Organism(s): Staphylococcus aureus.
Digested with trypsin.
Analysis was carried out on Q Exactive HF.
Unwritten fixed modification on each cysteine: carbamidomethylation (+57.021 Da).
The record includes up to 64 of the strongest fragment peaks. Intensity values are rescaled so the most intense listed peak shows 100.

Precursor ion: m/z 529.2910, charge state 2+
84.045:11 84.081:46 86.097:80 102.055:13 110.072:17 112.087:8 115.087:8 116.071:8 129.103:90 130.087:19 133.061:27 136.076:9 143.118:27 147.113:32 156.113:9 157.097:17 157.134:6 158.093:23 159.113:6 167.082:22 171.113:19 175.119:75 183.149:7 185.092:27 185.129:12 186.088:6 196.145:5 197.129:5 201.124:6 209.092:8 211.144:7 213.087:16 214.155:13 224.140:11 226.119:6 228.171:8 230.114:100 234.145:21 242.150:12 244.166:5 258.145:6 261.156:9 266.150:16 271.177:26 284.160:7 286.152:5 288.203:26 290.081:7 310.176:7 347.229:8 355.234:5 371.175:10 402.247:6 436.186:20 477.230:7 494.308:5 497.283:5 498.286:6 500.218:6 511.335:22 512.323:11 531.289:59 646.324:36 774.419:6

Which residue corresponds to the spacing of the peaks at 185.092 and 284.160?
Between the peaks lies a gap of 99.068, matching valine (V), for which the residue mass is 99.068.

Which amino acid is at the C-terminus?
K, that is, lysine.

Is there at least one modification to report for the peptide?
None.

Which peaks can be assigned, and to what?
129.103 y1-H2O
86.097 immonium L/I
84.081 immonium K-NH3
646.324 y5
147.113 y1
185.092 b2
167.082 b2-H2O
436.186 y3
130.087 y1-NH3
157.097 a2
266.150 b3-H2O
102.055 immonium E
84.045 immonium E-H2O
371.175 internal-PIC
284.160 b3
258.145 y2-H2O
774.419 y6
500.218 internal-PICE

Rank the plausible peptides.
PSVKPICEK
Conf.: 99%

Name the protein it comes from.
Large ribosomal subunit protein bL36 (rpmJ, P66298), residues 5 to 13.

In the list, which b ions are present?
b2 and b3.

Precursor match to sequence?
The theoretical m/z is 529.2892, which gives an error of +3.5 ppm.